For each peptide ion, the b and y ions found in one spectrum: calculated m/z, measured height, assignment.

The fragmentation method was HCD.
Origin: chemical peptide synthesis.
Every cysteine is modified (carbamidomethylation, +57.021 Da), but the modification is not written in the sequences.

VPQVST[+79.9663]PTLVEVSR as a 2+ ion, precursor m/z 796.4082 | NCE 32
175.119,58% y1|197.128,26% b2|325.187,100% b3|361.219,15% y3|424.255,30% b4|
490.262,45% y4|589.330,28% y5|702.414,36% y6|746.874,54% y13²⁺|900.515,16% y8|
1168.561,48% y10|1267.629,22% y11

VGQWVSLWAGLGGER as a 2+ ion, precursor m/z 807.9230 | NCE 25
157.097,2% b2|175.119,2% y1|285.156,25% b3|361.183,5% y3|418.204,18% y4|
471.235,30% b4|531.289,6% y5|570.303,32% b5|588.310,38% y6|657.336,6% b6|
659.347,36% y7|665.849,4% y12²⁺|729.878,6% y13²⁺|758.389,2% y14²⁺|770.420,10% b7|
845.426,62% y8|956.499,9% b8|958.510,23% y9|1027.536,10% b9|1045.542,100% y10|
1084.557,3% b10|1144.611,36% y11|1197.641,4% b11|1330.690,18% y12

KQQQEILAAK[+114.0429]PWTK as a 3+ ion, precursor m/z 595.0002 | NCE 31
147.113,7% y1|248.160,11% y2|257.161,2% b2|321.664,20% b5²⁺|378.206,8% b6²⁺|
385.219,14% b3|387.219,7% y5²⁺|422.737,11% y6²⁺|434.240,5% y3|434.748,5% b7²⁺|
458.256,14% y7²⁺|470.267,3% b8²⁺|513.278,15% b4|514.798,6% y8²⁺|531.293,100% y4|
626.854,3% b10²⁺|642.321,65% b5|755.405,65% b6|773.430,25% y5|818.944,1% b13²⁺|
844.468,39% y6|868.489,20% b7|915.505,57% y7|939.526,8% b8|1010.563,7% b9|
1028.589,25% y8|1141.673,1% y9

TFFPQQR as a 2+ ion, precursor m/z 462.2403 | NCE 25
175.119,2% y1|249.123,59% b2|264.648,18% y4²⁺|303.178,1% y2|338.182,37% y5²⁺|
396.192,6% b3|411.716,1% y6²⁺|431.236,4% y3|528.289,100% y4|675.357,90% y5|
822.426,2% y6

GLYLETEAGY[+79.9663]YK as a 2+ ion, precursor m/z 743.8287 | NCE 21
147.113,6% y1|171.113,7% b2|310.176,28% y2|334.176,75% b3|447.260,36% b4|
553.206,19% y3|576.303,39% b5|577.244,7% y9²⁺|610.227,53% y4|658.776,98% y10²⁺|
677.350,21% b6|681.264,54% y5|806.393,13% b7|810.307,36% y6|877.430,22% b8|
911.355,100% y7|934.452,9% b9|1040.397,87% y8|1153.481,69% y9|1177.481,16% b10|
1316.545,17% y10|1340.545,3% b11

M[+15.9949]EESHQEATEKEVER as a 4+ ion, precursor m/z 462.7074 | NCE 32
175.119,38% y1|202.119,2% y3²⁺|277.085,4% b2|297.491,1% y7³⁺|304.162,27% y2|
315.613,2% b5²⁺|330.687,18% y5²⁺|379.642,3% b6²⁺|395.209,7% y6²⁺|403.230,70% y3|
406.128,2% b3|444.164,5% b7²⁺|445.733,23% y7²⁺|452.557,16% y11³⁺|479.682,3% b8²⁺|
481.251,22% y8²⁺|481.567,22% y12³⁺|493.160,4% b4|524.581,8% y13³⁺|532.273,100% y4|
545.772,15% y9²⁺|567.596,2% y14³⁺|609.802,12% y10²⁺|630.219,1% b5|660.367,26% y5|
678.331,4% y11²⁺|721.847,2% y12²⁺|789.410,10% y6|887.320,1% b7|890.458,5% y7|
961.495,4% y8|1090.537,2% y9

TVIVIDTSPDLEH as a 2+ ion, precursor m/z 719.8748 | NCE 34
156.077,25% y1|201.123,100% b2|285.119,13% y2|314.207,64% b3|398.203,11% y3|
413.276,15% b4|513.230,3% y4|610.283,37% y5|697.315,11% y6|798.363,13% y7|
913.390,20% y8|1026.474,20% y9|1125.542,11% y10|1238.626,5% y11

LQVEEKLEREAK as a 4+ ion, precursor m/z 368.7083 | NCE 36
147.113,38% y1|218.150,34% y2|242.150,20% b2|252.150,3% y4²⁺|316.672,6% y5²⁺|
347.193,5% y3|364.203,5% b6²⁺|373.214,22% y6²⁺|437.261,22% y7²⁺|501.783,12% y8²⁺|
503.294,25% y4|566.304,9% y9²⁺|599.304,15% b5|615.838,1% y10²⁺|632.336,61% y5|
727.398,22% b6|745.420,100% y6|873.515,20% y7|1002.558,5% y8

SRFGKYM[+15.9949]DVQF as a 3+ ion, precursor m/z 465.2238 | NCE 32
166.086,100% y1|244.140,11% b2|370.198,4% b6²⁺|391.209,3% b3|443.716,32% b7²⁺|
448.230,8% b4|501.229,76% b8²⁺|502.231,9% y8²⁺|550.763,26% b9²⁺|576.325,13% b5|
614.793,4% b10²⁺|739.389,5% b6|886.424,4% b7|1001.451,4% b8

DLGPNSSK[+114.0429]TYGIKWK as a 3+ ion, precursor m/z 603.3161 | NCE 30
147.113,6% y1|229.118,19% b2|286.140,5% b3|316.200,1% y5²⁺|333.192,12% y2|
397.732,3% y6²⁺|461.287,7% y3|569.324,3% y8²⁺|574.371,2% y4|612.840,5% y9²⁺|
631.393,11% y5|656.356,14% y10²⁺|713.378,14% y11²⁺|761.904,37% y12²⁺|790.415,100% y13²⁺|
794.456,9% y6|895.504,8% y7|1137.641,2% y8|1311.706,2% y10

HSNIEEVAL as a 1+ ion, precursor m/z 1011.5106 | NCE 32
225.098,41% b2|339.141,48% b3|452.225,62% b4|581.268,57% b5|710.310,100% b6|
809.379,71% b7|880.416,43% b8

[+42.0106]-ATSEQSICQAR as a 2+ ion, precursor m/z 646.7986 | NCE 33
175.119,31% y1|215.103,20% b2|246.156,19% y2|302.135,8% b3|324.168,2% y5²⁺|
374.215,17% y3|431.177,8% b4|431.714,2% y7²⁺|534.245,70% y4|647.329,100% y5|
734.361,79% y6|862.420,59% y7|991.463,25% y8|1078.495,12% y9

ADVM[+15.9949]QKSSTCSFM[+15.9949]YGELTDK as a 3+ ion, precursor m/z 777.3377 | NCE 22
147.113,14% y1|262.140,21% y2|286.140,19% b3|363.187,44% y3|433.175,25% b4|
476.271,26% y4|486.721,33% y8²⁺|560.255,37% y9²⁺|561.234,23% b5|562.739,19% b10²⁺|
603.771,37% y10²⁺|662.336,79% y6|679.789,37% b12²⁺|683.786,40% y11²⁺|734.310,37% y12²⁺|
753.307,98% b13²⁺|821.342,26% y14²⁺|825.399,100% y7|834.839,25% b14²⁺|863.349,18% b15²⁺|
885.390,23% y15²⁺|927.871,30% b16²⁺|949.419,44% y16²⁺|964.440,23% b9|972.434,86% y8|
984.413,30% b17²⁺|1022.937,63% y17²⁺|1072.471,19% y18²⁺|1092.450,19% b19²⁺|1119.503,40% y9|
1206.535,47% y10|1211.503,18% b11

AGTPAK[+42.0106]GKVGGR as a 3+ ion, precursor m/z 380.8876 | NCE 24
129.066,2% b2|194.619,1% y4²⁺|230.114,5% b3|289.162,5% y3|372.230,8% y7²⁺|
388.230,5% y4|407.748,17% y8²⁺|455.261,4% b10²⁺|456.275,100% y9²⁺|506.799,6% y10²⁺|
535.309,6% y11²⁺|573.347,7% y6|743.452,3% y7|814.489,2% y8